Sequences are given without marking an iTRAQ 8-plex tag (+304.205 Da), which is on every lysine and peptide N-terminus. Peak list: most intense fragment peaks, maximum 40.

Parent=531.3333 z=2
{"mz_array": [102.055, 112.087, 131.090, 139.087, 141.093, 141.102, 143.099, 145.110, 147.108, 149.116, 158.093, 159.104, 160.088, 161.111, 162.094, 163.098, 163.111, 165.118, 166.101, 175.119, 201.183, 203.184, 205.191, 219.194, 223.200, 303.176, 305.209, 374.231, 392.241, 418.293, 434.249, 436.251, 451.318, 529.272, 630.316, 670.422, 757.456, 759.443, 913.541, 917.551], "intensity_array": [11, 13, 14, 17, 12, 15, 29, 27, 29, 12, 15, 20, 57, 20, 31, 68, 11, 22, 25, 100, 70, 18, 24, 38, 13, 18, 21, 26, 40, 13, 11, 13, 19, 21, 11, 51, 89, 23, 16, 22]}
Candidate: SPIATIR
Confidence: highly likely, 85%
Mods: only the fixed ones | Molecular formula: C40[13C]7H84N13[15N]O13 | Calculated mass: 1060.6547 Da | Bonds covered: 2 of 6 | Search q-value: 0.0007 | Measured neutral mass: 1060.652 Da | Stretches of unproven order: P2-I6
Ions assigned: 112.087 imm R-NH3, 158.093 y1-NH3+, 175.119 y1+, 392.241 b1+, 670.422 y6+

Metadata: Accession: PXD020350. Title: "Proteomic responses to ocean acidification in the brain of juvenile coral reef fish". Sample source (organism): Acanthochromis polyacanthus. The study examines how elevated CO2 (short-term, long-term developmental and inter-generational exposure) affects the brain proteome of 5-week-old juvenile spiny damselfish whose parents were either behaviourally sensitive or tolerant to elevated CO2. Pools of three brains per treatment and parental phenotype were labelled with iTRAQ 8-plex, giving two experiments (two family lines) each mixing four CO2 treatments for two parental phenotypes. Sample conditions: material: whole brain; time: juvenile, 5 weeks old; extract: protein, tryptic peptides, SCX fractionated; mixed channels: control and elevated CO2 (short-term, long-term, inter-generational) for sensitive and tolerant parental phenotypes. enzyme=trypsin. Acquired on Q Exactive HF.